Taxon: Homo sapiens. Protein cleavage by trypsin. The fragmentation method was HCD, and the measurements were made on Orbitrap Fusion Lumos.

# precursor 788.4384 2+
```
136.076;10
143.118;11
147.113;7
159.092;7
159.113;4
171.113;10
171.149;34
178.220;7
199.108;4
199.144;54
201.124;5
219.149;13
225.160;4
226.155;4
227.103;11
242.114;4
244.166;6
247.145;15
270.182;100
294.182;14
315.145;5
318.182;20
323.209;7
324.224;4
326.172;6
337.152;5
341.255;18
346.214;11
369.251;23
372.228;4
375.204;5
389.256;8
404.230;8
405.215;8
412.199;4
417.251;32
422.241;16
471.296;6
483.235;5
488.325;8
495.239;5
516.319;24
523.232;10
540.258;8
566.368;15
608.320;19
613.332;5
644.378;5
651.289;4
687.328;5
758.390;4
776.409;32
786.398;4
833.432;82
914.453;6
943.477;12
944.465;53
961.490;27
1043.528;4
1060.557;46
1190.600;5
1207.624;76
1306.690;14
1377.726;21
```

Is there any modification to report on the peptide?
No.

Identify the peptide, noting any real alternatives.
{"VVAVFVQGPAWQFK": 0.99}

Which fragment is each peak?
147.113 (y(1)), 294.182 (y(2)), 422.241 (y(3)), 608.320 (y(4)), 776.409 (y(6)), 833.432 (y(7)), 961.490 (y(8)), 1060.557 (y(9)), 1207.624 (y(10)), 1306.690 (y(11)), 1377.726 (y(12)), 199.144 (b(2)), 270.182 (b(3)), 369.251 (b(4)), 516.319 (b(5)), 404.230 (y(3)-H2O), 405.215 (y(3)-NH3), 944.465 (y(8)-NH3), 1043.528 (y(9)-NH3), 1190.600 (y(10)-NH3), 171.149 (a(2)), 341.255 (a(4)), 488.325 (a(5)), 143.118 (int. VA-CO), 171.113 (int. VA), 219.149 (int. VF-CO), 247.145 (int. VF), 315.145 (int. WQ), 318.182 (int. AVF), 346.214 (int. VFV), 375.204 (int. FVQ), 412.199 (int. GPAW), 417.251 (int. VAVF), 483.235 (int. PAWQ), 159.092 (imm W)

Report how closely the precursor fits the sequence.
Against the calculated m/z of 788.4377, the error is +0.8 ppm.

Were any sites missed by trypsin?
It has none.

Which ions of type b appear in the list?
b2, b3, b4 and b5.

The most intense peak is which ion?
m/z 270.182 is labelled b(3), which refers to the first 3 residues (VVA), charge 1+.